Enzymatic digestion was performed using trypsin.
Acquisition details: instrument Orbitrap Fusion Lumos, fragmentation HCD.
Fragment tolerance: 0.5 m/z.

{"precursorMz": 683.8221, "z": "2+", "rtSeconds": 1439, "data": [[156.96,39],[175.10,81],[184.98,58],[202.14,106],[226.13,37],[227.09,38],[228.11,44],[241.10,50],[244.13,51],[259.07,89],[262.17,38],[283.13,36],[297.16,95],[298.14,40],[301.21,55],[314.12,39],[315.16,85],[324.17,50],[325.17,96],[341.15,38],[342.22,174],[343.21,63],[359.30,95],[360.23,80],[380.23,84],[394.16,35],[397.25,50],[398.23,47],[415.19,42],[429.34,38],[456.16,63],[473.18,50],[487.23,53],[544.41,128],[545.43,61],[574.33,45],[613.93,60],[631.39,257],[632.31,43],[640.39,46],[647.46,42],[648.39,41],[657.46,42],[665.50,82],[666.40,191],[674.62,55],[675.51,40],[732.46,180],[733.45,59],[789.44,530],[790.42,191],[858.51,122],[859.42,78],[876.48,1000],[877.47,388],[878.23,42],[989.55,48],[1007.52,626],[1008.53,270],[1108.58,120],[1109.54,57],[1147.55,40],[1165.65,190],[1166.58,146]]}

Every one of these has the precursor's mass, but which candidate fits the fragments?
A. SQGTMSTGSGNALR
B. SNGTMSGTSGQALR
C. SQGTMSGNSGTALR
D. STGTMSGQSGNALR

Pick B, SNGTMSGTSGQALR. b and y ion matches: 6 for A, 15 for B, 4 for C and 5 for D.

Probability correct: 99%
Matched peaks: y1 (175.10); b2 (202.14); b3-H2O (241.10); b3 (259.07); b4-H2O or y3-NH3 (342.22); y3 (359.30); b4 (360.23); b5-H2O (473.18); y4 (487.23); y5 (544.41); y5 iso1 (545.43); y6 (631.39); y6 iso1 (632.31); y13^2 (640.39); y7 (732.46); y7 iso1 (733.45); y8 (789.44); y8 iso1 (790.42); y9-H2O (858.51); y9 (876.48); y9 iso1 (877.47); y10-H2O (989.55); y10 (1007.52); y11 (1108.58); y11 iso1 (1109.54); y12-H2O (1147.55); y12 (1165.65); y12 iso1 (1166.58)